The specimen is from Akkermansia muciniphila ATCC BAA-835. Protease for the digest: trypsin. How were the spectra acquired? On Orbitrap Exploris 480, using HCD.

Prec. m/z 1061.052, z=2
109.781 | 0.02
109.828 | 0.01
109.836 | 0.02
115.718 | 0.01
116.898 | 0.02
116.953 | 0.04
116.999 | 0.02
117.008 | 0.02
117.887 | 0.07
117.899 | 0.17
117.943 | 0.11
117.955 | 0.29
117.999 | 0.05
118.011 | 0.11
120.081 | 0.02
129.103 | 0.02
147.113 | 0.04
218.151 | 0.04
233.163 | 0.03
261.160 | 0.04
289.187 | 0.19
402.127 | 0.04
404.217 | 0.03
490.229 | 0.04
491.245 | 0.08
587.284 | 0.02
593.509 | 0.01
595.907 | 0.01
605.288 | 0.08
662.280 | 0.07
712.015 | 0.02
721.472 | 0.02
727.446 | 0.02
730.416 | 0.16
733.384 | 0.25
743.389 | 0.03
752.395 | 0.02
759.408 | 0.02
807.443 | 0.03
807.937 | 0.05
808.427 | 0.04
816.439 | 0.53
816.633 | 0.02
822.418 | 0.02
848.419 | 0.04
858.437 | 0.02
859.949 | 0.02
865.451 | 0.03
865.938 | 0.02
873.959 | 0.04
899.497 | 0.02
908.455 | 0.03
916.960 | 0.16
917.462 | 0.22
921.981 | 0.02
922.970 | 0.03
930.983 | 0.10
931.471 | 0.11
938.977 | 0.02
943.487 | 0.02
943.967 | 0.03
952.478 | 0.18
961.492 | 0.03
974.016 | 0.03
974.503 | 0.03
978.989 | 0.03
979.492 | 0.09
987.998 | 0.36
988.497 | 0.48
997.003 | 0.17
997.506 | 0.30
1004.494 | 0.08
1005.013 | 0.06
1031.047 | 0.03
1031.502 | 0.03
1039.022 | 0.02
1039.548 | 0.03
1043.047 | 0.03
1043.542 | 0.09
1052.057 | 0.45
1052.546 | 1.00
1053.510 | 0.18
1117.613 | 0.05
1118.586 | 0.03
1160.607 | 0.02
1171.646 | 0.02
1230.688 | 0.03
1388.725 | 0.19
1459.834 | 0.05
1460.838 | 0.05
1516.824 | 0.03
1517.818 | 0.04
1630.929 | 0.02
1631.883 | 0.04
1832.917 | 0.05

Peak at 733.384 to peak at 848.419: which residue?
The gap amounts to 115.035; the matching residue is aspartate (D) at residue mass 115.027.

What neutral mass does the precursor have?
From (m/z − 1.00728) × 2 we get 2120.089 Da.

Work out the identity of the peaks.
147.11 = y1; 218.15 = y2; 289.19 = y3; 404.22 = y4; 491.25 = y5; 605.29 = y6; 733.38 = y7; 848.42 = y8; 961.49 = y9; 1117.61 = y10; 1230.69 = y11; 1459.83 = y13; 730.42 = y13++; 1631.88 = y15; 816.44 = y15++; 873.96 = y16++; 930.98 = y17++; 261.16 = b2; 490.23 = b4; 662.28 = b6; 1004.49 = b9; 1160.61 = b10; 1388.73 = b12; 1516.82 = b13; 1832.92 = b16; 916.96 = b16++; 952.48 = b17++; 988.00 = b18++; 129.10 = y1-H2O; 587.28 = y6-H2O; 943.49 = y9-H2O; 807.44 = y15-H2O++; 807.94 = y15-NH3++; 865.45 = y16-NH3++; 921.98 = y17-H2O++; 908.46 = b16-NH3++; 943.97 = b17-NH3++; 978.99 = b18-H2O++; 979.49 = b18-NH3++; 233.16 = a2; 1052.06 = p-H2O++; 1052.55 = p-NH3++; 402.13 = internal-NDGD; 120.08 = Imm-F; 917.46 = b16++ isotope; 988.50 = b18++ isotope; 1460.84 = y13 isotope; 1517.82 = b13 isotope

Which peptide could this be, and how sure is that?
LFNDGDTKLRLDKNSDAAK
Est. probability: 99%
Runners-up: none in contention

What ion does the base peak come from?
The peak at m/z 1052.546 is assigned to p-NH3++, which represents the whole peptide after loss of ammonia.

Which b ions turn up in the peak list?
b2, b4, b6, b9, b10, b12, b13, b16, b17 and b18.

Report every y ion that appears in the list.
y1, y2, y3, y4, y5, y6, y7, y8, y9, y10, y11, y13, y15, y16 and y17.